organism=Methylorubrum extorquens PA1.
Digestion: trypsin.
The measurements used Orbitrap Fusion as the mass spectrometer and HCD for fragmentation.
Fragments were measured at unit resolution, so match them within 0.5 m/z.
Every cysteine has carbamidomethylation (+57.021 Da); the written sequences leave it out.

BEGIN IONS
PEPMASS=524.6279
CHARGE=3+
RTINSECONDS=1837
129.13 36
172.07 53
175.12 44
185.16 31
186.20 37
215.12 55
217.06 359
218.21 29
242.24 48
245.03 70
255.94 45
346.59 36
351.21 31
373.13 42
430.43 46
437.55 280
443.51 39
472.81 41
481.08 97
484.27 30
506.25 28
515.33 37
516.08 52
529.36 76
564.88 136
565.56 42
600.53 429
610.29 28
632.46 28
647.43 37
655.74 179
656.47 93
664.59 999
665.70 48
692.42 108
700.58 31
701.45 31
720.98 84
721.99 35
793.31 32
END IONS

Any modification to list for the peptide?
No, nothing to report.

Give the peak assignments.
175.12 (y1), 430.43 (y4), 472.81 (y8++), 529.36 (y9++), 564.88 (y10++), 600.53 (y11++), 664.59 (y12++), 720.98 (y13++), 481.08 (y13+++), 245.03 (b2), 373.13 (b3), 515.33 (b5), 610.29 (b6-H2O), 217.06 (a2)

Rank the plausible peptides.
* MIQAALKDRDIAAR - 99%

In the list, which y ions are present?
y1, y4, y8, y9, y10, y11, y12 and y13.

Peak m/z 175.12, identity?
The peak at m/z 175.12 is the ion y1, which here means the last residue (R), charge 1+.